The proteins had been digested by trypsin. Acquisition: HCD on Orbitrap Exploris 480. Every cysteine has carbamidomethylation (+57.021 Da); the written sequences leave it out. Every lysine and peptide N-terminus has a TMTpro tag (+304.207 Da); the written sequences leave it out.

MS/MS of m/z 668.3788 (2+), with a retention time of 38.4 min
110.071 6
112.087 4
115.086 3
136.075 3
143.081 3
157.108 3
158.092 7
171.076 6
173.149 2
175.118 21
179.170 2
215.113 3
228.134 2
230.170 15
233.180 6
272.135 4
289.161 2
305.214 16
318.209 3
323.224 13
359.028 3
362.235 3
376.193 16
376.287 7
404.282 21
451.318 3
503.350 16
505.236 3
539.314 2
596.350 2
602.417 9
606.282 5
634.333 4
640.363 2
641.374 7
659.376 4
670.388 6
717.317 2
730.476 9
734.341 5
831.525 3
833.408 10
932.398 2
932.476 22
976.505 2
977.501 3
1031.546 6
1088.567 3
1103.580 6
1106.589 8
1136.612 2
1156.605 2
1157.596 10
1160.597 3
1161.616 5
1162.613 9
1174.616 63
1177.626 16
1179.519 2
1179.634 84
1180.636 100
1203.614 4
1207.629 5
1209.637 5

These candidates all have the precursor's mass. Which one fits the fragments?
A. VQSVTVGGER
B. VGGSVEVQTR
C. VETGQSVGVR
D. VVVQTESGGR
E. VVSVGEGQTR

D, namely VVVQTESGGR. Matched b and y ions stand at 3 for A, 3 for B, 3 for C, 13 for D and 5 for E.

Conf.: 99%
Marked peaks: {"112.087": "immonium R-NH3", "157.108": "y1-H2O", "158.092": "y1-NH3", "175.118": "y1", "215.113": "y2-NH3", "272.135": "y3-NH3", "289.161": "y3", "305.214": "whole tag", "376.193": "y4", "376.287": "a1", "404.282": "b1", "503.350": "b2", "505.236": "y5", "602.417": "b3", "606.282": "y6", "659.376": "p-H2O(2+)", "717.317": "y7-NH3", "730.476": "b4", "734.341": "y7", "831.525": "b5", "833.408": "y8", "932.476": "y9"}